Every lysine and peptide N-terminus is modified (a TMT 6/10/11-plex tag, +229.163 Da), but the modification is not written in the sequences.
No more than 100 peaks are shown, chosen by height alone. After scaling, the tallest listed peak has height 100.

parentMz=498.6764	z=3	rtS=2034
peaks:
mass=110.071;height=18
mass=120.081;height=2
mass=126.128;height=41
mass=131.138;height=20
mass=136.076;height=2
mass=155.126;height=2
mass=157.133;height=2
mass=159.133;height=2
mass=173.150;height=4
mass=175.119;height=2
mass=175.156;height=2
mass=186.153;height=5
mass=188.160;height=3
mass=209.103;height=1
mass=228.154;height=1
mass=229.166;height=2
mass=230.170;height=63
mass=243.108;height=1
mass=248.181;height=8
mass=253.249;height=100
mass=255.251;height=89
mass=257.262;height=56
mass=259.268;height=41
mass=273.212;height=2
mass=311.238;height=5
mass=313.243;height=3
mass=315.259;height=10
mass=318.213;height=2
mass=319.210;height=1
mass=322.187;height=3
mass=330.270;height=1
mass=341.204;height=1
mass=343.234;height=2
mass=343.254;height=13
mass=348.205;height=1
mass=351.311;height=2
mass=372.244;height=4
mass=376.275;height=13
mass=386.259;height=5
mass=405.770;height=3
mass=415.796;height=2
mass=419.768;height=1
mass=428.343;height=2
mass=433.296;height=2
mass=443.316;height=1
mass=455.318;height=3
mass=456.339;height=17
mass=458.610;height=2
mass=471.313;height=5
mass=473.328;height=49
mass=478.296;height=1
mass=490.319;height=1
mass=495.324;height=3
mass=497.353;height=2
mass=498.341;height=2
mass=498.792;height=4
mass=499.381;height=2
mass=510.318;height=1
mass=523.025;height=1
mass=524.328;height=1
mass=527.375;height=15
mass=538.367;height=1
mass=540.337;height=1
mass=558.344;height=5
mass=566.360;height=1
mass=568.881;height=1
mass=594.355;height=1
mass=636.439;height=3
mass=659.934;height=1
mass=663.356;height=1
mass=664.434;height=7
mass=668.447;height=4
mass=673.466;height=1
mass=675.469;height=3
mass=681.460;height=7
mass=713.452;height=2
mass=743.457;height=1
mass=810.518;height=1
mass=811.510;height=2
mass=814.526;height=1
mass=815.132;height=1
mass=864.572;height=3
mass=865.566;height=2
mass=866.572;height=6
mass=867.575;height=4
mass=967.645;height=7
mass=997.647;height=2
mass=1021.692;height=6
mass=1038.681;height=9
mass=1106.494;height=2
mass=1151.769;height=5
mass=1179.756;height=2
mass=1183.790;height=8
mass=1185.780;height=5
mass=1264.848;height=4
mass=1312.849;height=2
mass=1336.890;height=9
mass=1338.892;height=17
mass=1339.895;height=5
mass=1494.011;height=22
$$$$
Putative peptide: LLAHKPK
How sure: almost certain
Modifications: only the fixed ones | Chemical formula: C62[13C]12H127N14[15N]3O14 | Theoretical neutral mass: 1493.0062 Da | Mass error: +0.8 ppm | Cleavages seen: 6 of 6 | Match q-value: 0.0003 | Precursor neutral mass: 1493.007 Da | Residues whose order the peaks leave open: none
Ions assigned: y1 (376.28), y2 (473.33), y3++ (415.80), y4 (967.65), y5 (1038.68), y6 (1151.77), b1 (343.25), b2 (456.34), b3 (527.38), b4 (664.43), b5 (1021.69), y2-H2O (455.32), a1 (315.26), a2 (428.34), a4 (636.44), prec (1494.01), internal-LAH (322.19), internal-AHK (566.36), H immonium (110.07), tag ion (230.17), reporter (126.13), reporter (131.14)

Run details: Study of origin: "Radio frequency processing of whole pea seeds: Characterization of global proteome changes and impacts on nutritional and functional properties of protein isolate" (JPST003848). The sample was obtained from Lathyrus oleraceus subsp. oleraceus. Conditions of this sample: material: seed protein isolate. Protein cleavage by trypsin. Acquisition instrument: Q Exactive.